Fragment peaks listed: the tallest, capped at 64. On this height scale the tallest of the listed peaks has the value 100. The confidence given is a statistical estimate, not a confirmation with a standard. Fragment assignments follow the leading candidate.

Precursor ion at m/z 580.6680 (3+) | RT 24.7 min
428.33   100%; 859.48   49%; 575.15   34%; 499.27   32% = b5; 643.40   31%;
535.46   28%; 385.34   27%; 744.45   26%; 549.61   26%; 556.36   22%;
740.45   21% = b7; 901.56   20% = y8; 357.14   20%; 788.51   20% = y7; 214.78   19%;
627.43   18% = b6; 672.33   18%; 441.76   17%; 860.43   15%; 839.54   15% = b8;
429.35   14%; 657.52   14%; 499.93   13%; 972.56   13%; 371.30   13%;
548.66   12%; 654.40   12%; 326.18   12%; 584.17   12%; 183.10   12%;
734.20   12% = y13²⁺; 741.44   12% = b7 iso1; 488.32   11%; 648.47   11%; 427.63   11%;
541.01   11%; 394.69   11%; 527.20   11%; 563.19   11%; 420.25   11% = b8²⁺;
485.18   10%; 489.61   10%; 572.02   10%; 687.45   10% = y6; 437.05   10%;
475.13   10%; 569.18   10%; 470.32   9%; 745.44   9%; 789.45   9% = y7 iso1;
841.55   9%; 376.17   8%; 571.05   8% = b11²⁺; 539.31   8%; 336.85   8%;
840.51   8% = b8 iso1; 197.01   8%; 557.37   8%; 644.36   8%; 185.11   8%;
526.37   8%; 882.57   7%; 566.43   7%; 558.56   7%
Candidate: SADPKQIVLTSN[Deamidated]KPLK (confidence 0.95)
PTMs: deamidation on N12
Formula: C77H134N20O25
Monoisotopic mass: 1738.9829 Da
Precursor mass error: -0.4 ppm
Intensity explained: 19%
Bonds covered: 8 of 15
Protein's organism: Ruminiclostridium cellulolyticum
Neutral mass: 1738.982 Da
Order taken from the database: S1-D3, P4-K5, N12-K16

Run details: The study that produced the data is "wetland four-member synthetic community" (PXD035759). The sample: organism: Ruminiclostridium cellulolyticum + Desulfovibrio vulgaris + Methanospirillum hungatei + Methanosaeta concilii; strain: H10 + Hildenborough + JF-1 + GP6; material: cells (quad-culture cell pellet); medium: modified VM medium with 10 g/L cellulose. Proteolysis was carried out with trypsin. Instrument and fragmentation method: LTQ Orbitrap Elite, HCD. Fragments were measured at unit resolution, so match them within 0.5 m/z.